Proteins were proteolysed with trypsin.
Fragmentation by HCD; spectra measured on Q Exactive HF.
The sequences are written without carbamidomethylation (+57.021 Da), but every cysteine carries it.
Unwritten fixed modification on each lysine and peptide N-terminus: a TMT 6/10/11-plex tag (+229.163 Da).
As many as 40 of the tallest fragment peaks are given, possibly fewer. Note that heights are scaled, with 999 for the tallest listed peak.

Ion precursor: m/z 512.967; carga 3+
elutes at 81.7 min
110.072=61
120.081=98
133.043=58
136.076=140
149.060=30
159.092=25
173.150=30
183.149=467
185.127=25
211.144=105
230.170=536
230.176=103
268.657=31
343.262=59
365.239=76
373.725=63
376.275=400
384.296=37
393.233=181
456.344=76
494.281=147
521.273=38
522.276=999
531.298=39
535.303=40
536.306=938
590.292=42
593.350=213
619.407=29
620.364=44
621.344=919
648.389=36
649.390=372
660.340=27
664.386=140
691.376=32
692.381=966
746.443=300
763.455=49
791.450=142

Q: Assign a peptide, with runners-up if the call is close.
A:
1) YEVAVPLCK | 99%

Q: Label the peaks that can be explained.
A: 376.275 = y1, 536.306 = y2, 268.657 = y2(2+), 649.390 = y3, 746.443 = y4, 373.725 = y4(2+), 393.233 = b1, 522.276 = b2, 621.344 = b3, 692.381 = b4, 791.450 = b5, 365.239 = a1, 494.281 = a2, 593.350 = a3, 664.386 = a4, 763.455 = a5, 183.149 = internal PL-CO, 211.144 = internal PL, 133.043 = immonium C(cam), 136.076 = immonium Y, 230.170 = whole tag

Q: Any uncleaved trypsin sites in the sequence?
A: None were missed.